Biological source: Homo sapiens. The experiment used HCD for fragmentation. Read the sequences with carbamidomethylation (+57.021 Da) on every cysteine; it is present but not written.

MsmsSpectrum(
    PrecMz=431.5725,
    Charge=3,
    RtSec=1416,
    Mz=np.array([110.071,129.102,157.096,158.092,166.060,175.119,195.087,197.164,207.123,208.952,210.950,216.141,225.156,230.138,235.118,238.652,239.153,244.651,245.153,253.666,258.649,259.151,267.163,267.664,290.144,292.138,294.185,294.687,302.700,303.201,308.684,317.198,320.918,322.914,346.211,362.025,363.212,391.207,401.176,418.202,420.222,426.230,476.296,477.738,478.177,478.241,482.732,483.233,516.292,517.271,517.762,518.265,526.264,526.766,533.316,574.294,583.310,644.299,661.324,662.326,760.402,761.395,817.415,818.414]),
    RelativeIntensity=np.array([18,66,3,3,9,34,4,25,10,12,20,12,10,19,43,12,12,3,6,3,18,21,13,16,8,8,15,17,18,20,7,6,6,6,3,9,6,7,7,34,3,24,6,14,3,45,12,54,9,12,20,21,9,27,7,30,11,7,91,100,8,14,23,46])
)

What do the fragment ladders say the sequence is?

The neutral mass calculated from the precursor m/z 431.5725 and charge 3+ is 1291.696 Da.

y-ion series, C-terminus onward, starting at 19.018 (water plus a proton):
y1 175.119: +156.101 = R
y2 290.144: +115.025 = D
y3 418.202: +128.058 = Q
y4 517.271: +99.069 = V
y5 574.294: +57.023 = G
y6 661.324: +87.030 = S
y7 760.402: +99.078 = V
y8 817.415: +57.013 = G
Subtract the last y ion from the whole peptide (MH+): 475.29 = a stretch of undetermined residues

From a start of one proton (1.007), the b ions read from the N-terminal end:
b(n) 476.296: +475.289 = a stretch of undetermined residues
b(n) 533.316: +57.020 = G

Result: [gap 475.289]GVSGVQDR, incomplete where a mass is shown.

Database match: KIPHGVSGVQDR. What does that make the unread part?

KIPH weighs 475.291, for the gap of 475.289.
Total: 1291.700 Da calculated, 1291.696 Da from the precursor.

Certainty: firm, 99%
Ions assigned:
- y1+, 175.12
- y2+, 290.14
- y3+, 418.20
- y4+, 517.27
- y5+, 574.29
- y6+, 661.32
- y7+, 760.40
- y8+, 817.42
- y9++, 477.74
- y10++, 526.26
- b4+, 476.30
- b4++, 238.65
- b5+, 533.32
- b5++, 267.16
- y1-NH3+, 158.09
- y3-NH3+, 401.18
- y6-NH3+, 644.30
- b2-NH3+, 225.16
- b4-NH3++, 230.14
- b5-NH3+, 516.29
- b5-NH3++, 258.65
- int(PHG), 292.14
- int(PHGV), 391.21
- int(PHGVS), 478.24
- immonium H, 110.07